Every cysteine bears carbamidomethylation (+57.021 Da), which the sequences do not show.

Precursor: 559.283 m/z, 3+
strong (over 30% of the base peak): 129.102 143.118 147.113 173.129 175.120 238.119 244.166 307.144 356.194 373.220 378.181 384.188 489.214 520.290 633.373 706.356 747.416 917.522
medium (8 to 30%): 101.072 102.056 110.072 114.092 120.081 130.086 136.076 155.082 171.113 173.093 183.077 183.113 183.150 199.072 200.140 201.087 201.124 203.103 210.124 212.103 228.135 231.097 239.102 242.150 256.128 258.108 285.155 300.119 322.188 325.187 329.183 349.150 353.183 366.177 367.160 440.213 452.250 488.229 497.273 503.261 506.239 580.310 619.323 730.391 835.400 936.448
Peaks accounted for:
* 147.113 = y1
* 307.144 = y2
* 378.181 = y3
* 506.239 = y4
* 619.323 = y5
* 706.356 = y6
* 835.400 = y7
* 936.448 = y8
* 256.128 = b2
* 384.188 = b3
* 497.273 = b4
* 129.102 = y1-H2O
* 130.086 = y1-NH3
* 488.229 = y4-H2O
* 489.214 = y4-NH3
* 238.119 = b2-H2O
* 239.102 = b2-NH3
* 366.177 = b3-H2O
* 367.160 = b3-NH3
* 114.092 = a1
* 228.135 = a2
* 356.194 = a3
* 329.183 = internal-SIQ
* 101.072 = Imm-Q
* 102.056 = Imm-E
Top candidate: [Acetyl]-VNQIGSVTESIQACK [uncertain, 50%] / [Acetyl]-VNQIGSVTESLQACK [uncertain, 50%]

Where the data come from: The sample comes from Homo sapiens. The sample: material: ejaculated spermatozoa. Protein cleavage by trypsin. Fragmentation mode: HCD.